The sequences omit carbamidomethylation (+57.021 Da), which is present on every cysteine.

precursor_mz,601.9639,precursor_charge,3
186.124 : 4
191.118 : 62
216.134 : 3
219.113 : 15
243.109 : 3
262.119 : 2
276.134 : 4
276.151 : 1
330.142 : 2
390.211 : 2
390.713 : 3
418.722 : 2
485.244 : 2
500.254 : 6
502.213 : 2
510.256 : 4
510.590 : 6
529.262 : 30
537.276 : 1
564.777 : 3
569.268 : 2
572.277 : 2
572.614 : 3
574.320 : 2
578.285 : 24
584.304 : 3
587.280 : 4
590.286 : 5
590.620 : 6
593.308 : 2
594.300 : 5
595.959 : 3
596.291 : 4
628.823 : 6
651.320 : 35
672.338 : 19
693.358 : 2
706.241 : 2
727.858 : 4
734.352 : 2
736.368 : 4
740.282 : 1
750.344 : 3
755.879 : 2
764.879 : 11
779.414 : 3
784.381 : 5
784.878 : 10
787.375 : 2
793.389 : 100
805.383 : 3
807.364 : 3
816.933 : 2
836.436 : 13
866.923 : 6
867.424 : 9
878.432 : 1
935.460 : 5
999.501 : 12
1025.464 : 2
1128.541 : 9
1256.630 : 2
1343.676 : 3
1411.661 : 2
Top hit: AFGGQSKEYGKGGQAYR - firm
Elemental formula: C79H118N24O25; Intensity explained: 88%; Bond coverage: 13 of 16; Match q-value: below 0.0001; Source protein: Succinate dehydrogenase [ubiquinone] flavoprotein subunit, mitochondrial (CTHT_0057970, G0SCP6); Residues: 173-189; Measured neutral mass: 1802.870 Da; Order not shown by the fragments: Q14-R17
Fragment ions:
186.124 : 4 = GK internal
191.118 : 62 = a(2)
216.134 : 3 = SK internal
219.113 : 15 = b(2)
243.109 : 3 = GGQ internal
262.119 : 2 = FGG internal
276.134 : 4 = b(3)
276.151 : 1 = ?
330.142 : 2 = GGQS internal
390.211 : 2 = y(7)(2+)
390.713 : 3 = ?
418.722 : 2 = y(8)(2+)
485.244 : 2 = ?
500.254 : 6 = y(9)(2+)
502.213 : 2 = ?
510.256 : 4 = y(14)(3+)
510.590 : 6 = y(14)(3+) M+1
529.262 : 30 = y(15)(3+)
537.276 : 1 = y(4)
564.777 : 3 = y(10)(2+)
569.268 : 2 = ?
572.277 : 2 = ?
572.614 : 3 = ?
574.320 : 2 = ?
578.285 : 24 = y(16)(3+)
584.304 : 3 = ?
587.280 : 4 = ?
590.286 : 5 = ?
590.620 : 6 = ?
593.308 : 2 = ?
594.300 : 5 = y(5)
595.959 : 3 = parent-H2O(3+)
596.291 : 4 = parent-NH3(3+)
628.823 : 6 = y(11)(2+)
651.320 : 35 = y(6)
672.338 : 19 = y(12)(2+)
693.358 : 2 = ?
706.241 : 2 = ?
727.858 : 4 = y(13)-NH3(2+)
734.352 : 2 = ?
736.368 : 4 = y(13)(2+)
740.282 : 1 = ?
750.344 : 3 = ?
755.879 : 2 = y(14)-H2O(2+)
764.879 : 11 = y(14)(2+)
779.414 : 3 = y(7)
784.381 : 5 = y(15)-H2O(2+)
784.878 : 10 = y(15)-NH3(2+)
787.375 : 2 = b(8)-H2O
793.389 : 100 = y(15)(2+)
805.383 : 3 = b(8)
807.364 : 3 = ?
816.933 : 2 = ?
836.436 : 13 = y(8)
866.923 : 6 = y(16)(2+)
867.424 : 9 = y(16)(2+) M+1
878.432 : 1 = ?
935.460 : 5 = ?
999.501 : 12 = y(9)
1025.464 : 2 = b(10)
1128.541 : 9 = y(10)
1256.630 : 2 = y(11)
1343.676 : 3 = y(12)
1411.661 : 2 = ?

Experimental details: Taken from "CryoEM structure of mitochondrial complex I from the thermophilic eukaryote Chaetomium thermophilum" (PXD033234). Biological source: Thermochaetoides thermophila. Enzyme used for proteolysis: trypsin. Recorded with HCD fragmentation (instrument: Orbitrap Fusion Lumos).